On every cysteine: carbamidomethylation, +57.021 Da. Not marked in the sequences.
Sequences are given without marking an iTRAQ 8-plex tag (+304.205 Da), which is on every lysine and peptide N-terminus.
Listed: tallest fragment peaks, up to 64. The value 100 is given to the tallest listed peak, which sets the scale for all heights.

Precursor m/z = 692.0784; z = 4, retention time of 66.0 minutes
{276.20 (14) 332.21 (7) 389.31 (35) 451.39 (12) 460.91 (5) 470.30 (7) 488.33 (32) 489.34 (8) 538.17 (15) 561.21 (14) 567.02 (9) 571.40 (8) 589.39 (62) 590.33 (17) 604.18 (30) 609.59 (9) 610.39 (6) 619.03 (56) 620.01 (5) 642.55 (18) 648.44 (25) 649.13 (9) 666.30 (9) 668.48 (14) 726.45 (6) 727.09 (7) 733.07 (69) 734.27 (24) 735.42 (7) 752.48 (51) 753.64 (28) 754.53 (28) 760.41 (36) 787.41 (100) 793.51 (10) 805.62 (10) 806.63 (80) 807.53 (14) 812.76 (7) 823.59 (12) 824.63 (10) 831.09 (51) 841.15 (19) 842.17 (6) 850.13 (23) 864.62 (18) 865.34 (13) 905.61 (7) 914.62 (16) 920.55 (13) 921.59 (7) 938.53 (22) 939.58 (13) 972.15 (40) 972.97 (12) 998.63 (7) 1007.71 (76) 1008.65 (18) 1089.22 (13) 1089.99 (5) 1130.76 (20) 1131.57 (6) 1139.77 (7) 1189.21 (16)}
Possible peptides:
  IRCEEEDVEM(+15.99)SEDAYTVLTR (almost certain)
Modified residues: oxidation on M10
Formula: C107[13C]7H185N30[15N]O44S2
Calculated monoisotopic mass: 2764.2838 Da
Mass error: +0.2 ppm
Explained intensity: 58%
Cleavages seen: 13 of 19
Ion assignments: {"806.63": "b10(2+)", "1007.71": "b14(2+)", "733.07": "b9(2+)", "589.39": "y5", "619.03": "b7(2+)", "752.48": "y6", "972.15": "b13(2+)", "389.31": "y3", "488.33": "y4", "753.64": "y6 13C", "850.13": "b11(2+)", "938.53": "y8", "1130.76": "b16-H2O(2+)", "841.15": "b11-H2O(2+)", "590.33": "y5 13C", "914.62": "b12(2+)", "1189.21": "b17(2+)", "276.20": "y2", "561.21": "b6(2+)", "668.48": "b8(2+)", "1089.22": "b15(2+)", "920.55": "y8-H2O", "939.58": "y8 13C", "571.40": "y5-H2O", "489.34": "y4 13C", "921.59": "y8-H2O 13C", "1139.77": "b16(2+)", "905.61": "b12-H2O(2+)", "998.63": "b14-H2O(2+)"}

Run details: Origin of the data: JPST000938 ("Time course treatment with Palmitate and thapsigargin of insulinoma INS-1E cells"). In terms of species, the sample is from Rattus rattus. Proteins were proteolysed with trypsin. Mass spectrometer: LTQ Orbitrap Velos. Fragmentation method: CID. Fragments were measured at unit resolution, so match them within 0.5 m/z.